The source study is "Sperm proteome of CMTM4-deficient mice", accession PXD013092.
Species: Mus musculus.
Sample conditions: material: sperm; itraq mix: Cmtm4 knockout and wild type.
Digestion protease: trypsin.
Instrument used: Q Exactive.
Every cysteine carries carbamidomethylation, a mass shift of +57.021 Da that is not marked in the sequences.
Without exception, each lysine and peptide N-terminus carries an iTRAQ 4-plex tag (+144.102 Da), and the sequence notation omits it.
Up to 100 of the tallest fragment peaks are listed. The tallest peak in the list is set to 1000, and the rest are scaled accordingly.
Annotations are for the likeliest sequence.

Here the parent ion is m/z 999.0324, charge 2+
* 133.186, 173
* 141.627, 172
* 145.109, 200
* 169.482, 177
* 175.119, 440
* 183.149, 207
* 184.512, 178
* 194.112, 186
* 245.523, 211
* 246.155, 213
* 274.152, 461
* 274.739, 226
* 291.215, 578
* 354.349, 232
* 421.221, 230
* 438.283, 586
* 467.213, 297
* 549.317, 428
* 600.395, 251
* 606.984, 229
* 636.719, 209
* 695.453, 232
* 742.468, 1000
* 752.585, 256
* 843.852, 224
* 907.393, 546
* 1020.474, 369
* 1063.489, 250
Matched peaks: y1+ +K = 291.215, y2+ +F = 438.283, b1+ +E = 274.152, b2+ +F = 421.221, b7+ = 907.393, b8+ +L = 1020.474, y3-NH3+ = 549.317, a1+ = 246.155, whole tag = 145.109
ID: EFNEDGALAVLQQFK 90%
Formula: C85[13C]6H141N21[15N]2O27; Share of listed intensity explained: 41%; Neutral mass: 1996.050 Da